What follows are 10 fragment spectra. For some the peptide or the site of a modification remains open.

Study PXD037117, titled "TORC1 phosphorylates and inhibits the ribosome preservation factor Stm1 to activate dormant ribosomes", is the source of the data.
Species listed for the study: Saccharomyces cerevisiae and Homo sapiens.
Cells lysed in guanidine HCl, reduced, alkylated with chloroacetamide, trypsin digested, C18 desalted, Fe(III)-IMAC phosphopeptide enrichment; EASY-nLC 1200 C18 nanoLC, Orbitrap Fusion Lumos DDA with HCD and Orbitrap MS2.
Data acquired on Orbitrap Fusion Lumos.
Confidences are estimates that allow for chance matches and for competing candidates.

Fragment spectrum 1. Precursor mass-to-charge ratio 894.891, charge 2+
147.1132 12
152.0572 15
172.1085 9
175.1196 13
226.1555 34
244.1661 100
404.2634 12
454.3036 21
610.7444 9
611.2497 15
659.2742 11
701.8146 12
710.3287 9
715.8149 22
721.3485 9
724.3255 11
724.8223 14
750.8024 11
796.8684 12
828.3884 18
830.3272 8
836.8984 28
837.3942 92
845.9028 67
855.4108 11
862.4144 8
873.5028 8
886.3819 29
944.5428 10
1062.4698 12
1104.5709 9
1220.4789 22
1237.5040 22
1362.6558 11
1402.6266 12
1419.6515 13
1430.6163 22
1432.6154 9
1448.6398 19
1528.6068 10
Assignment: QAEEEC[Carbamidomethyl]AHRGS[Phospho]PLPK
Confidence: 99%
Modified residues: carbamidomethylation on C6 and phosphorylation on S11
Annotation: 147.1132 y1 | 172.1085 a2 | 226.1555 y2-H2O | 244.1661 y2 | 454.3036 y4 | 724.3255 b13-H3PO4++ | 724.8223 b13-H3PO4++ 13C | 845.9028 p-H3PO4++ | 873.5028 y8-H3PO4 | 886.3819 p-NH3++ | 944.5428 y9-H3PO4 | 1104.5709 y10-H3PO4 | 1237.5040 b11-H3PO4 | 1362.6558 y12-H3PO4 | 1528.6068 b13-NH3

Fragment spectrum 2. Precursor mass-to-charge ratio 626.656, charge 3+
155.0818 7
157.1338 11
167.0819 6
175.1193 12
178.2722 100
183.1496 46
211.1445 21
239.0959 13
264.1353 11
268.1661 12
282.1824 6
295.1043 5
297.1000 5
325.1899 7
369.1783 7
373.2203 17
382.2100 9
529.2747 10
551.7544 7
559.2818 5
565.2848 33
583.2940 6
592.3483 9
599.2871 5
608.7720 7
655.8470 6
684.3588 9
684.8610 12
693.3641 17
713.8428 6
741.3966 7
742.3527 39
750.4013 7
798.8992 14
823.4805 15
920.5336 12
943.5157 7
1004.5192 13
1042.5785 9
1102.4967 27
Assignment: LAPLGPLNPSYKSS[Phospho]PTR
Confidence: 70%
Runners-up: LAPLGPLNPSYKS[Phospho]SPTR (25%)
The doubt is over which residue is modified.
Annotation, assuming the first: 157.1338 a2 | 175.1193 y1 | 268.1661 PLG internal | 282.1824 b3 | 325.1899 PLN internal | 373.2203 y3 | 382.2100 GPLN internal | 529.2747 y5-H3PO4 | 551.7544 y9++ | 565.2848 y15+++ | 592.3483 PLGPLN internal | 608.7720 y10++ | 693.3641 y13-H3PO4++ | 713.8428 y12++ | 742.3527 y13++ | 798.8992 y14++ | 1004.5192 y9-H3PO4 | 1102.4967 y9

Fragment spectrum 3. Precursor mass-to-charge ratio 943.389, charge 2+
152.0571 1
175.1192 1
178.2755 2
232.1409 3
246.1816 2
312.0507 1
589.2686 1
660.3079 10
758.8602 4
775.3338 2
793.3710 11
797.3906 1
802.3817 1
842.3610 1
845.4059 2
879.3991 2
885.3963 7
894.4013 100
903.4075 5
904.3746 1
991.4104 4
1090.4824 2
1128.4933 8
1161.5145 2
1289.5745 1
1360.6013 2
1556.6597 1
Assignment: SDS[Phospho]RAQAVSEDAGGNEGR
Confidence: 85%
Runners-up: S[Phospho]DSRAQAVSEDAGGNEGR (15%)
The doubt is over which residue is modified.
Modified residues: phosphorylation on S3
Annotation, assuming the first: 175.1192 y1 | 232.1409 y2 | 589.2686 y6 | 660.3079 y7 | 758.8602 y15++ | 775.3338 y8 | 793.3710 y16-H3PO4++ | 797.3906 b8-H3PO4 | 842.3610 y16++ | 894.4013 p-H3PO4++ | 904.3746 y9 | 991.4104 y10 | 1090.4824 y11 | 1128.4933 b11-H3PO4 | 1161.5145 y12 | 1289.5745 y13 | 1360.6013 y14 | 1556.6597 b16-H3PO4

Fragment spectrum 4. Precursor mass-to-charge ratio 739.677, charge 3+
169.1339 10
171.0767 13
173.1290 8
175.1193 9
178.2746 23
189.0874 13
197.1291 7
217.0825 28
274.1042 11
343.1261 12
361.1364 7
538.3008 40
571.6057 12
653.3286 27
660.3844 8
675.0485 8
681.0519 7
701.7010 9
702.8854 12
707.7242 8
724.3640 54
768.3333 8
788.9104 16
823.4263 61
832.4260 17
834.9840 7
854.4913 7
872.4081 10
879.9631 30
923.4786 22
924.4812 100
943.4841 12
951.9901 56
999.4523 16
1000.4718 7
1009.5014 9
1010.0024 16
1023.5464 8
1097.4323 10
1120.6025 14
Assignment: TDGSIS[Phospho]GDRQPVTVADYISR
Confidence: 90%
Runners-up: TDGS[Phospho]ISGDRQPVTVADYISR (5%)
The doubt is over which residue is modified.
Modified residues: phosphorylation on S6
Annotation, assuming the first: 169.1339 PV-CO internal | 175.1193 y1 | 189.0874 a2 | 197.1291 PV internal | 217.0825 b2 | 274.1042 b3 | 343.1261 b4-H2O | 361.1364 b4 | 538.3008 y4 | 653.3286 y5 | 702.8854 y12++ | 724.3640 y6 | 788.9104 y14++ | 823.4263 y7 | 872.4081 y15++ | 879.9631 y16-H3PO4++ | 923.4786 y17-H3PO4++ | 924.4812 y8 | 951.9901 y18-H3PO4++ | 999.4523 b10-H3PO4 | 1000.4718 b10-H3PO4 13C | 1009.5014 y19-H3PO4++ | 1010.0024 y19-H3PO4++ 13C | 1023.5464 y9 | 1097.4323 b10 | 1120.6025 y10

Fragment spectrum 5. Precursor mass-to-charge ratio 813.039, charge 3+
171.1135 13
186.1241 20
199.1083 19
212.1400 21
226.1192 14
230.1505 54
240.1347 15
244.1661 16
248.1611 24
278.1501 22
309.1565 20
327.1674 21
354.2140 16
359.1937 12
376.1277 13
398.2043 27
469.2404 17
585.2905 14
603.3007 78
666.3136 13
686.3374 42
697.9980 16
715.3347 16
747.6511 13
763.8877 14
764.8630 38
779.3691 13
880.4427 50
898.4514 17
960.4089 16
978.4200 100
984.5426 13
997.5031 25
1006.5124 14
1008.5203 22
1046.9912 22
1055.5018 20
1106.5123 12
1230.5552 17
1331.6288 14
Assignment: none found

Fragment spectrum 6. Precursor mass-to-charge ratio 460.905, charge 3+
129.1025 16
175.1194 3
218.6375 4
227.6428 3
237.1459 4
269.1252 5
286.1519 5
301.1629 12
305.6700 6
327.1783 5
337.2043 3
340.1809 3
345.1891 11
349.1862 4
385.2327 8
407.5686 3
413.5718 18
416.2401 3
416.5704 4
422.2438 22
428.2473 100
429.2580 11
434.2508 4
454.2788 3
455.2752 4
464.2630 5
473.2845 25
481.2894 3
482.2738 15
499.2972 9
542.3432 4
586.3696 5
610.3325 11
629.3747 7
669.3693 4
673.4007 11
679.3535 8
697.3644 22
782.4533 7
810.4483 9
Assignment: ERPVQSLKTS[Phospho]R
Confidence: 65%
Runners-up: ERPVQSLKT[Phospho]SR (35%)
The doubt is over which residue is modified.
Annotation, assuming the first: 175.1194 y1 | 237.1459 y4-H3PO4++ | 269.1252 b2-NH3 | 286.1519 b2 | 305.6700 b5++ | 337.2043 y6-H3PO4++ | 340.1809 b6-H2O++ | 345.1891 y3-H3PO4 | 349.1862 b6++ | 428.2473 p-H3PO4+++ | 454.2788 a4 | 464.2630 b4-H2O | 473.2845 y4-H3PO4 | 481.2894 RPVQ internal | 482.2738 b4 | 499.2972 y9-H3PO4++ | 586.3696 y5-H3PO4 | 610.3325 b5 | 669.3693 a6 | 673.4007 y6-H3PO4 | 679.3535 b6-H2O | 697.3644 b6 | 782.4533 a7 | 810.4483 b7

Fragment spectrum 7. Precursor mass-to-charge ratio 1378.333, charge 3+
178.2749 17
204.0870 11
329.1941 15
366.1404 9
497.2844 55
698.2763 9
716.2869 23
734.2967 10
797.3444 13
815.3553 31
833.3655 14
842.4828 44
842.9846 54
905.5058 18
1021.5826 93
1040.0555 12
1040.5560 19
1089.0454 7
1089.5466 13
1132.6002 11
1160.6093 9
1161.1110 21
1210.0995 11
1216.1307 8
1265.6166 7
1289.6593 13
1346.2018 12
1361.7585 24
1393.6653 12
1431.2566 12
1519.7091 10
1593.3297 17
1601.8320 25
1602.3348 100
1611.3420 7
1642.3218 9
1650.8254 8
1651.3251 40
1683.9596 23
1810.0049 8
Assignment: no confident match

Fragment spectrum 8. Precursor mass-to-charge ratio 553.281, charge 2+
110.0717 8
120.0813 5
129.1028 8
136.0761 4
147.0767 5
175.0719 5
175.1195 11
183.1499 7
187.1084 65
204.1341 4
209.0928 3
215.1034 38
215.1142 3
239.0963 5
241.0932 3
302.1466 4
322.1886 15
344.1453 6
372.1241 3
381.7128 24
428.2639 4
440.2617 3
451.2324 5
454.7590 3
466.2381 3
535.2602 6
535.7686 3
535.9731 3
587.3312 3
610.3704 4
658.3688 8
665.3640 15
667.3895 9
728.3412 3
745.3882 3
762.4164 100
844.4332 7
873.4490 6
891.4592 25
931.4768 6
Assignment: no peptide assigned

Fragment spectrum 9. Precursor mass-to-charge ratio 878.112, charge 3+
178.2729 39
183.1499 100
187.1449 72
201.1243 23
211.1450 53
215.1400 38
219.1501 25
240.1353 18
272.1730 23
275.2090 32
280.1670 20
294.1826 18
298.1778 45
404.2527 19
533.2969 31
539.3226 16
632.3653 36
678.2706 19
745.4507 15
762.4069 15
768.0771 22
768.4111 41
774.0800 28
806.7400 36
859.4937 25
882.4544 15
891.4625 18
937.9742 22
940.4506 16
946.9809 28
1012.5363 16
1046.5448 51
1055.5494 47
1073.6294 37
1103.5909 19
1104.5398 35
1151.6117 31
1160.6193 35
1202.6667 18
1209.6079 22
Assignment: ITPLSLQTQGS[Phospho]SHETLNIVEEKK
Confidence: 40%
Runners-up: ITPLSLQTQGSS[Phospho]HETLNIVEEKK (40%); ITPLSLQT[Phospho]QGSSHETLNIVEEKK (20%)
The doubt is over which residue is modified.
Annotation, assuming the first: 183.1499 PL-CO internal | 187.1449 a2 | 201.1243 LS internal | 211.1450 PL internal | 215.1400 b2 | 275.2090 y2 | 280.1670 PLS-H2O internal | 294.1826 b3-H2O | 298.1778 PLS internal | 404.2527 y3 | 533.2969 y4 | 539.3226 PLSLQ internal | 632.3653 y5 | 745.4507 y6 | 806.7400 y21+++ | 859.4937 y7 | 891.4625 y16-H3PO4++ | 940.4506 y16++ | 1055.5494 y19-H3PO4++ | 1073.6294 y9 | 1104.5398 y19++ | 1160.6193 y21-H3PO4++ | 1202.6667 y10 | 1209.6079 y21++

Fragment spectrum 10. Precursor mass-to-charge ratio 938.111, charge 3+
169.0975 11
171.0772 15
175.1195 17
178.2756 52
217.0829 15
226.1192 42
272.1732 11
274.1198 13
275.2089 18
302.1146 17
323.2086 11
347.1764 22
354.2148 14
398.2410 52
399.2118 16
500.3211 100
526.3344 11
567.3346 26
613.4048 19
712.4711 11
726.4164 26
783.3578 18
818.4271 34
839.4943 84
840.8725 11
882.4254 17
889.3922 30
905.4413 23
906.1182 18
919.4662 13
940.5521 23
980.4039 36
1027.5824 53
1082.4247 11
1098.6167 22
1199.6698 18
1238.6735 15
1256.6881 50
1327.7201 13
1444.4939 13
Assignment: NQRPS[Phospho]SMVSETSTAGTASTLEAKPGPK
Confidence: 50%
Runners-up: NQRPSS[Phospho]MVSETSTAGTASTLEAKPGPK (50%)
The doubt is over which residue is modified.
Annotation, assuming the first: 217.0829 SE internal | 354.2148 AKPG internal | 398.2410 y4 | 399.2118 b3 | 526.3344 y5 | 726.4164 y7 | 783.3578 b7-H3PO4 | 839.4943 y8 | 882.4254 b8-H3PO4 | 940.5521 y9 | 980.4039 b8 | 1027.5824 y10 | 1098.6167 y11 | 1199.6698 y12 | 1238.6735 y13-H2O | 1256.6881 y13 | 1327.7201 y14